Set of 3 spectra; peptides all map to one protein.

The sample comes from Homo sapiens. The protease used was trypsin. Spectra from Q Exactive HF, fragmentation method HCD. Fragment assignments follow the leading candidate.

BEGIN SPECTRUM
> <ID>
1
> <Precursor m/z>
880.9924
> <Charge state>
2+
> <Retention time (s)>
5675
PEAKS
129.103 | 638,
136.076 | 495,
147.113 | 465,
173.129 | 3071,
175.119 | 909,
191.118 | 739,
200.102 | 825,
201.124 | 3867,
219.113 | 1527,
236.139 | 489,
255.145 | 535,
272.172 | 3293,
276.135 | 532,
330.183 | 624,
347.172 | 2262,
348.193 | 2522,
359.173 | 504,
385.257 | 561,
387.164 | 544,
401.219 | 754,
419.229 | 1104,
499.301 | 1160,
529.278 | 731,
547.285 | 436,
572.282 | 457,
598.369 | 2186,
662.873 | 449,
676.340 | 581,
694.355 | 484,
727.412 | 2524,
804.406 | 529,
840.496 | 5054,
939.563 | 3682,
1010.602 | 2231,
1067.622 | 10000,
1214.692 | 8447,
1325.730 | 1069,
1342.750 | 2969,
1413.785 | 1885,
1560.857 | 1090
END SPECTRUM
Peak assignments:
175.12	y1
272.17	y2
385.26	y3
499.30	y4
598.37	y5
727.41	y6
840.50	y7
939.56	y8
1010.60	y9
1067.62	y10
1214.69	y11
1342.75	y12
1413.79	y13
1560.86	y14
201.12	b2
348.19	b3
419.23	b4
547.29	b5
694.36	b6
255.15	y2-17
1325.73	y12-17
662.87	y12-18^2+
330.18	b3-18
401.22	b4-18
529.28	b5-18
676.34	b6-18
804.41	b8-18
173.13	a2
191.12	internal FA-28
200.10	internal AQ
219.11	internal FA
276.14	internal QF
347.17	internal FAQ
Proposed peptide: TVFAQFGAVLEVNIPR
Estimated probability: 99%

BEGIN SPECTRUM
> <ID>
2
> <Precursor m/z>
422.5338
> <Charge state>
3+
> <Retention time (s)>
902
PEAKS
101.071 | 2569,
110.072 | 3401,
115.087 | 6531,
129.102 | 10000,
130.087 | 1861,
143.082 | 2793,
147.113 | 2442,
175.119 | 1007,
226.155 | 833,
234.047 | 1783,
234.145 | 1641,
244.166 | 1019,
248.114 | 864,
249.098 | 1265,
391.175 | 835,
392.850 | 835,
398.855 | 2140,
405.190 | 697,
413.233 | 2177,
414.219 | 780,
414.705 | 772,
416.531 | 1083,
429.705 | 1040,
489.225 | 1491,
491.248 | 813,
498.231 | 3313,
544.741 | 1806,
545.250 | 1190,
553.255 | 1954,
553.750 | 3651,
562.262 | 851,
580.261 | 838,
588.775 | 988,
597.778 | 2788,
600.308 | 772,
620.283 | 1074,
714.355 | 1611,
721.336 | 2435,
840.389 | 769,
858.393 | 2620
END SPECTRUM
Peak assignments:
147.11	y1
234.15	y2
491.25	y4
620.28	y5
721.34	y6
858.39	y7
429.71	y7^2+
498.23	y8^2+
562.26	y9^2+
597.78	y10^2+
398.86	y10^3+
143.08	b2
545.25	b5
129.10	y1-18
130.09	y1-17
840.39	y7-18
489.23	y8-18^2+
553.26	y9-18^2+
553.75	y9-17^2+
588.78	y10-18^2+
391.18	b4-17
115.09	a2
416.53	parent-18^3+
101.07	Imm-Q
110.07	Imm-H
Proposed peptide: AAQHHTEEQSK
Estimated probability: 99%

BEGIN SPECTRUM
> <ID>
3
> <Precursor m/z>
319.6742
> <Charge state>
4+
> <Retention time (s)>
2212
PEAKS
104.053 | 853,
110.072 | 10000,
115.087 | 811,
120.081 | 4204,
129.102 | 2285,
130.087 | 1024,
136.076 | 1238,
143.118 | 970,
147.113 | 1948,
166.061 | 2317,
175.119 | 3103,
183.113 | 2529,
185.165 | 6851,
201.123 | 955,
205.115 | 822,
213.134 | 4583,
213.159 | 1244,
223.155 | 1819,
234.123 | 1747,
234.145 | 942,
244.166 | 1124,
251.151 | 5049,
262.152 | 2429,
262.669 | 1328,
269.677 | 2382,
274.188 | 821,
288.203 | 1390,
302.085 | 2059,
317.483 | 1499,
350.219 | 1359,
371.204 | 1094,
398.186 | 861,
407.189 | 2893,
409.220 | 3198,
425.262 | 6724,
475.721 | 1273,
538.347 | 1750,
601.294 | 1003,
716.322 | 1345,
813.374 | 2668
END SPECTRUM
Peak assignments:
147.11	y1
234.15	y2
371.20	y3
601.29	y5
716.32	y6
813.37	y7
407.19	y7^2+
475.72	y8^2+
317.48	y8^3+
213.16	b2
129.10	y1-18
130.09	y1-17
398.19	y7-18^2+
185.17	a2
350.22	internal VLH
110.07	Imm-H
Proposed peptide: IVLHPDTEHSK
Estimated probability: 99%

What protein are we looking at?
RNA-binding protein 28 (RBM28, Q9NW13).

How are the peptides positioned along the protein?
TVFAQFGAVLEVNIPR (132-147), IVLHPDTEHSK (366-376), AAQHHTEEQSK (623-633).

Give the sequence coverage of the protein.
Coverage: 38 of 759 residues, 5%.